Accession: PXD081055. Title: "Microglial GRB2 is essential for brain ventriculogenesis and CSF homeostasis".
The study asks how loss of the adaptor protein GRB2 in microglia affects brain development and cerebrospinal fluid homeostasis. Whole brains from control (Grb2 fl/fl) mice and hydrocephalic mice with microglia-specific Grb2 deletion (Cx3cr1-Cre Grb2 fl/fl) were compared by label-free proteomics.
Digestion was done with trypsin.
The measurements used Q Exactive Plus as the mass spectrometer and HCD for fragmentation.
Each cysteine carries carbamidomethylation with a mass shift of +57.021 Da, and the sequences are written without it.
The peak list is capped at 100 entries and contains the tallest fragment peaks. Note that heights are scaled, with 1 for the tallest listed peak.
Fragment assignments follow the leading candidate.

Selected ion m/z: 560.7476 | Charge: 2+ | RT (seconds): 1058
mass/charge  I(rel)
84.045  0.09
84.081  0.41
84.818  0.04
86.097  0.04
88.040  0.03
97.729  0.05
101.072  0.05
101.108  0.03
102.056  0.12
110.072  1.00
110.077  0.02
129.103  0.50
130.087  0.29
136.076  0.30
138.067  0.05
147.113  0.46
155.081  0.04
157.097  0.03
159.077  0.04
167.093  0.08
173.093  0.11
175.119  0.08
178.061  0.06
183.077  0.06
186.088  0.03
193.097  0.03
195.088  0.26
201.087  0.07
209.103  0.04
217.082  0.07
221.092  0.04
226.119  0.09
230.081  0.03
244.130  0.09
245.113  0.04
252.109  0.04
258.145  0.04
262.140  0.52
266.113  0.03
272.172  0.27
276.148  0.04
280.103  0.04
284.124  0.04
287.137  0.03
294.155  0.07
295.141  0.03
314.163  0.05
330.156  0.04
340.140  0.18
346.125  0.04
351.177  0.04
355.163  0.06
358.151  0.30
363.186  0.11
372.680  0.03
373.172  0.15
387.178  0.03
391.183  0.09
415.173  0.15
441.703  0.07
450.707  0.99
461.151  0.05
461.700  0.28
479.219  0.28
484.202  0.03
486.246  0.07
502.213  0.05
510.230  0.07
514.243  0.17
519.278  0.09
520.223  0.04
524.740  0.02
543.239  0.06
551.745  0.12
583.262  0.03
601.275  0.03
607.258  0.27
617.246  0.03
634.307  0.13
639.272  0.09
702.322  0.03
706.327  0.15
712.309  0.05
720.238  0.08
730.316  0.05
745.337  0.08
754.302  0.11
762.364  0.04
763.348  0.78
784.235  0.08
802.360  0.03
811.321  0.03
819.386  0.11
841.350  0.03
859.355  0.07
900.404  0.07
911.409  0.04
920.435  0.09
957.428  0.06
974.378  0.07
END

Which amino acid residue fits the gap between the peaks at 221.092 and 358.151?
The peaks are 137.059 apart, matching histidine (H) with residue mass 137.059.

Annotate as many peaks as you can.
110.072 imm(H), 450.707 y8++, 763.348 y7, 262.140 y2, 129.103 y1-H2O, 147.113 y1, 84.081 imm(K-NH3), 136.076 imm(Y), 358.151 b3, 130.087 y1-NH3, 479.219 y9++, 607.258 y5, 195.088 internal GH, 340.140 b3-H2O, 514.243 b5, 706.327 y6, 415.173 b4, 373.172 y3-H2O, 551.745 precursor-H2O++, 102.056 imm(E), 391.183 y3, 84.045 imm(E-H2O), 244.130 y2-H2O, 745.337 y7-H2O, 167.093 internal GH-CO, 217.082 internal SE, 486.246 a5, 900.404 y8, 974.378 b9, 441.703 y8-H2O++, 294.155 internal HGV, 859.355 b8, 957.428 y9, 730.316 b7, 502.213 y4-H2O, 461.151 internal SEED, 712.309 b7-H2O, 252.109 internal GHG, 346.125 internal SEE, 351.177 internal GHGV, 330.156 a3, 221.092 b2, 245.113 y2-NH3, 520.223 y4, 601.275 b6, 193.097 a2, 387.178 a4, 583.262 b6-H2O, 157.097 internal GV, 841.350 b8-H2O, 88.040 imm(D), 101.108 imm(K), 702.322 a7

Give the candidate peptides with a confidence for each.
YGHGVSEEDK
How sure: near certain

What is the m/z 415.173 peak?
The ion observed at m/z 415.173 is b4. It represents the first 4 residues (YGHG), charge 1+.

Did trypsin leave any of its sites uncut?
The peptide contains none.

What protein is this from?
Contactin-1 (Cntn1, P12960), residues 28 to 37.

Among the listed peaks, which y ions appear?
y1, y2, y3, y4, y5, y6, y7, y8 and y9.